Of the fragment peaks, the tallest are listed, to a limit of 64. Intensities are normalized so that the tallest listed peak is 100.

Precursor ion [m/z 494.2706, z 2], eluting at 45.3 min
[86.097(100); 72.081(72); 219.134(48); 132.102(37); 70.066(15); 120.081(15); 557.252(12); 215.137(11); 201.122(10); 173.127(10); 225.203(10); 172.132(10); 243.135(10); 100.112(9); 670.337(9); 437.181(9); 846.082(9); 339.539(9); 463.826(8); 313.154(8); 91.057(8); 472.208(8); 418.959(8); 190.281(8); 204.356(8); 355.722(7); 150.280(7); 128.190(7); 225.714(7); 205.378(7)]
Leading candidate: LEANEIVSL (confidence 90%); alternatively ITTPQEVSL (confidence 10%)
More than one sequence is compatible with the scan.
Chemical formula: C43H74N10O16 | Precursor mass error: -1.8 ppm | Matched intensity: 62% | Bond coverage: 5 of 8 | Species: Homo sapiens | Measured neutral mass: 986.527 Da | Stretches of unproven order: L1-E2, A3-E5
Peak identities (first sequence): 86.097 (Imm-L/I); 72.081 (Imm-V); 219.134 (y2); 132.102 (y1); 557.252 (b5); 215.137 (a2); 201.122 (y2-18); 243.135 (b2); 670.337 (b6)

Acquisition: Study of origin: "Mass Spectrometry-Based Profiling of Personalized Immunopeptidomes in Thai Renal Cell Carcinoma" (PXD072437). The specimen is from Homo sapiens. Conditions of this sample: material: kidney tumour tissue; clinical group: renal cell carcinoma; extract: HLA class I immunopeptides (W6/32 immunoprecipitation); fraction: 4. The peptides were not produced by a protease digestion step. The instrument used was Q Exactive HF.